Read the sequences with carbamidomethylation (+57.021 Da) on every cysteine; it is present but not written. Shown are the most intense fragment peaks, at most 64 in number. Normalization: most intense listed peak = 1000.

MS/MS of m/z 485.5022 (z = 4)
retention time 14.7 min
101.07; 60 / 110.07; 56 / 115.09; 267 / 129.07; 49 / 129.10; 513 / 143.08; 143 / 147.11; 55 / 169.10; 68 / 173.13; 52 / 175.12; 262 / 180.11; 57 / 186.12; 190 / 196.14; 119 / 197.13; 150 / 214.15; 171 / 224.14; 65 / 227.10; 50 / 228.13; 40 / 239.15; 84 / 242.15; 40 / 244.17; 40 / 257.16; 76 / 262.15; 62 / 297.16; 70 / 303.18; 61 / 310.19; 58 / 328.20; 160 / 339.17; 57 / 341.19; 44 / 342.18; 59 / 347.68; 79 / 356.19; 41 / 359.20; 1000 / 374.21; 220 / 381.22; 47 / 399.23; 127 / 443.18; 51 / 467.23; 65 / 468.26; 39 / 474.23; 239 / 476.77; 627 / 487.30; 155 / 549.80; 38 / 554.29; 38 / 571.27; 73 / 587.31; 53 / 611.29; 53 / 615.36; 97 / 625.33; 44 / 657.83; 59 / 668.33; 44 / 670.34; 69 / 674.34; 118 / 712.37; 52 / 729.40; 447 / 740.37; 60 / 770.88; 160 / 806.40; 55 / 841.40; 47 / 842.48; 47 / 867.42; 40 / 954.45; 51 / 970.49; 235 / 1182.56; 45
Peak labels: 175.12 y1 +R; 262.15 y2 +S; 359.20 y3 +P; 180.11 y3(2+); 474.23 y4 +D; 587.31 y5 +L; 674.34 y6 +S; 970.49 y9 +PAQ; 549.80 y10(2+) +K; 657.83 y12(2+) +SE; 770.88 y14(2+) +PE; 806.40 y15(2+) +A; 143.08 b2 +AA; 328.20 b4 +GK; 399.23 b5 +A; 625.33 b7 +PE; 712.37 b8 +S; 841.40 b9 +E; 356.19 b11(3+) +KP; 341.19 y3-H2O; 342.18 y3-NH3; 310.19 b4-H2O; 381.22 b5-H2O; 668.33 b14-NH3(2+); 115.09 a2; 129.07 int AG; 169.10 int AP; 186.12 int GK; 227.10 int PE; 257.16 int AGK; 297.16 int PAQ; 443.18 int PESE; 571.27 int PESEK; 101.07 Q immonium
ID: AAGKAPESEKPAQSLDPSR 0.99
Chemical formula: C81H135N25O30
Precursor mass error: -0.5 ppm
Explained intensity: 53%
Bond coverage: 14 of 18
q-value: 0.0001
Organism: Homo sapiens
Precursor neutral mass: 1937.980 Da

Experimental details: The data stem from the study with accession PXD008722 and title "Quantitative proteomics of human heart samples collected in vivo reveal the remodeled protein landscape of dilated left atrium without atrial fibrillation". Sample: Homo sapiens. Sample details: material: right atrium biopsy; clinical group: mitral valve regurgitation; fraction: 3. Proteolysis: trypsin. Fragmentation: HCD; instrument: Q Exactive.